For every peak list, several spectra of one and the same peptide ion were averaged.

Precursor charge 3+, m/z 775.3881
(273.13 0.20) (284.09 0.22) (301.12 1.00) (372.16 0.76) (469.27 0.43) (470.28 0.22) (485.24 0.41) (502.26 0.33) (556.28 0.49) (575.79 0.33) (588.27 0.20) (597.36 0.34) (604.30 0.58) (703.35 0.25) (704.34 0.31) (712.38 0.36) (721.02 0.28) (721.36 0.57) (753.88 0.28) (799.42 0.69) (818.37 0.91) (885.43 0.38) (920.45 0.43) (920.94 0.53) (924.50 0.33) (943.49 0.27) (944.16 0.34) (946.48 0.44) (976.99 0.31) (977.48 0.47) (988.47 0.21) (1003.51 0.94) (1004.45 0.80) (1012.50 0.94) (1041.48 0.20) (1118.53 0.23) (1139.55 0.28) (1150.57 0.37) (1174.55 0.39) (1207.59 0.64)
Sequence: YHAIAFDWLGFGFSDKPQPK
Probability: 0.99
Calculated mass: 2323.1426 Da
Backbone bonds with an ion: 16 of 19
Stretches of unproven order: P17-K20
Peak annotations: 469.27 (y4) | 597.36 (y5) | 712.38 (y6) | 799.42 (y7) | 946.48 (y8) | 1003.51 (y9) | 502.26 (y9++) | 1150.57 (y10) | 575.79 (y10++) | 1207.59 (y11) | 604.30 (y11++) | 753.88 (y13++) | 920.45 (y16++) | 1012.50 (y18++) | 721.02 (y19+++) | 301.12 (b2) | 372.16 (b3) | 485.24 (b4) | 556.28 (b5) | 703.35 (b6) | 818.37 (b7) | 1004.45 (b8) | 1174.55 (b10) | 273.13 (a2) | 470.28 (y4 iso1) | 721.36 (y19+++ iso1) | 920.94 (y16++ iso1)

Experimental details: The biological material was derived from Zea mays. MS2 fragmentation method: CID.